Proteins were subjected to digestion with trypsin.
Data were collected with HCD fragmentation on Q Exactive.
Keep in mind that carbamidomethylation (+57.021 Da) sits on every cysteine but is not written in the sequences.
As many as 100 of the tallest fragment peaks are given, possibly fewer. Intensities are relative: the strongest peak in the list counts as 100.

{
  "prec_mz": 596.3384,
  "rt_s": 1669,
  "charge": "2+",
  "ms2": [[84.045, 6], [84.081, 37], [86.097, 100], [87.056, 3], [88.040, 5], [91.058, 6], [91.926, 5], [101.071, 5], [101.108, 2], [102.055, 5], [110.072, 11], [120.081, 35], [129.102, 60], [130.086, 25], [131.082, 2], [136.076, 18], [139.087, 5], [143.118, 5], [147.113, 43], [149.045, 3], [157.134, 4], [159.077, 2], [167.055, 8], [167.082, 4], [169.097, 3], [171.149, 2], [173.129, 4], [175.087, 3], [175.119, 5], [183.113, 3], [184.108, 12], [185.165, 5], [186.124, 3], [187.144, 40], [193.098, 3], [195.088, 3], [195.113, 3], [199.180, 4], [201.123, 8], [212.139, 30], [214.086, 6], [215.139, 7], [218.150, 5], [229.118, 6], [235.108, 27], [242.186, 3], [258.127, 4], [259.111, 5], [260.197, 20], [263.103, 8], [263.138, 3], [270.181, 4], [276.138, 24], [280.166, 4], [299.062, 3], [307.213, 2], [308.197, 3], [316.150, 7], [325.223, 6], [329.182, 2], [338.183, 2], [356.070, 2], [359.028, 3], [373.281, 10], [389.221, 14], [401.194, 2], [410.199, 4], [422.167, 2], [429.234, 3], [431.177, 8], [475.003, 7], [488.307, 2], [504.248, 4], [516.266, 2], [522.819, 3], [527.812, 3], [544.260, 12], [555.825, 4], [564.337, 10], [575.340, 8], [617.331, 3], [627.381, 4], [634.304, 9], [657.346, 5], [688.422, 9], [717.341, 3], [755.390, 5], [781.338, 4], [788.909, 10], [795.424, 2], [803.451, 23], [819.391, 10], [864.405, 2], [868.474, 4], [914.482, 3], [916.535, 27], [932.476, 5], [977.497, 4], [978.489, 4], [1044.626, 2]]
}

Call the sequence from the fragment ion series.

The neutral mass of the precursor (m/z 596.3384, 2+) is 1190.662 Da.

y ladder, read from the C-terminal end, beginning with water plus a proton (19.018):
y1 147.113: +128.095 = K
y2 260.197: +113.084 = L/I
y3 373.281: +113.084 = L/I
y4 488.307: +115.026 = D
y5 575.340: +87.033 = S
y6 688.422: +113.082 = L/I
y7 803.451: +115.029 = D
y8 916.535: +113.084 = L/I
y9 1044.626: +128.091 = K
MH+ exceeds the last y ion by 147.04, corresponding to M(+15.99)

b ions: N-terminus first, starting mass one proton (1.007):
b2 276.138: +275.131 = possibly F + Q, or K + M(+15.99)
b3 389.221: +113.083 = L/I
b4 504.248: +115.027 = D
b5 617.331: +113.083 = L/I
b7 819.391: +202.060 = possibly A + M, or D + S
b8 932.476: +113.085 = L/I
From the final b ion to the whole peptide (MH+ minus water): 241.18 = possibly K + L/I

The matching peptide is M[Oxidation]KIDISDILK; 1190.658 Da is its calculated mass. The ladders do not distinguish L from I.

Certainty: 99%
Assigned peaks: 84.081 -> imm(K-NH3), 86.097 -> imm(L/I), 88.040 -> imm(D), 101.108 -> imm(K), 129.102 -> y1-H2O, 130.086 -> y1-NH3, 147.113 -> y1, 212.139 -> b2-CH4SO, 242.186 -> y2-H2O, 258.127 -> b2-H2O, 259.111 -> b2-NH3, 260.197 -> y2, 276.138 -> b2, 316.150 -> int(DIS), 325.223 -> b3-CH4SO, 373.281 -> y3, 389.221 -> b3, 401.194 -> b7-H2O++, 410.199 -> b7++, 429.234 -> int(IDIS), 431.177 -> int(DISD), 488.307 -> y4, 504.248 -> b4, 522.819 -> y9++, 564.337 -> prec-CH4SO++, 575.340 -> y5, 617.331 -> b5, 688.422 -> y6, 755.390 -> b7-CH4SO, 803.451 -> y7, 819.391 -> b7, 868.474 -> b8-CH4SO, 916.535 -> y8, 932.476 -> b8, 1044.626 -> y9